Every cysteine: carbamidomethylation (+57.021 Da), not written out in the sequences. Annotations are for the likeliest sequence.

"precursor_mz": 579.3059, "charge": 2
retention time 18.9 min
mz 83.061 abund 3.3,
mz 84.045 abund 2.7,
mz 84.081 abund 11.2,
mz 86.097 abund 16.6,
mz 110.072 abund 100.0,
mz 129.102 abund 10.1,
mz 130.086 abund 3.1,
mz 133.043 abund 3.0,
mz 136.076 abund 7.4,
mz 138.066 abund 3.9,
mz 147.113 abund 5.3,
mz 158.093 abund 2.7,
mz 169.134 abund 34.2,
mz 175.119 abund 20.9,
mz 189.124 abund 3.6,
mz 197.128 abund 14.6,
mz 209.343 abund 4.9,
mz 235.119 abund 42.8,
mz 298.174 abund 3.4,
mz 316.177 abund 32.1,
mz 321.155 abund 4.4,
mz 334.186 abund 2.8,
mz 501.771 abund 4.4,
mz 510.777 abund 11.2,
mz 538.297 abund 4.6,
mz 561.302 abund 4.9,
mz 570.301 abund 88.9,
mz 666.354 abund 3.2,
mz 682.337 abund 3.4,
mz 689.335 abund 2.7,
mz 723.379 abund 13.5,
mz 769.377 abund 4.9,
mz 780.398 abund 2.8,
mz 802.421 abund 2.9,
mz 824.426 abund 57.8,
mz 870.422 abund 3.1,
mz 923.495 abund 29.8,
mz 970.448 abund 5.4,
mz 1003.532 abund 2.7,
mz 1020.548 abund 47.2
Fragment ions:
175.119: y1 +R
538.297: y4 +SLY
666.354: y5 +Q
723.379: y6 +G
824.426: y7 +T
923.495: y8 +V
1020.548: y9 +P
510.777: y9++
235.119: b2 +HP
334.186: b3 +V
158.093: y1-NH3
321.155: y2-NH3
501.771: y9-H2O++
316.177: b3-H2O
689.335: b7-H2O
802.421: b8-H2O
570.301: parent-H2O++
169.134: int PV-CO
197.128: int PV
298.174: int PVT
84.045: imm(Q-NH3)
86.097: imm(L/I)
110.072: imm(H)
136.076: imm(Y)
ID: HPVTGQSLYR
Chance of being right: 99%
Modifications: none
Molecular formula: C51H80N16O15
Calculated monoisotopic mass: 1156.5989 Da
Precursor mass error: -1.4 ppm
Intensity explained: 88%
Cleavages seen: 7 of 9
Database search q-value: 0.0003
Precursor neutral mass: 1156.597 Da

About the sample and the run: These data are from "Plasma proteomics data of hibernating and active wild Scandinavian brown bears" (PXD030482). Sampled organism(s): Ursus arctos arctos. Enzyme used for proteolysis: trypsin. MS2 spectra: HCD, acquired on Q Exactive HF.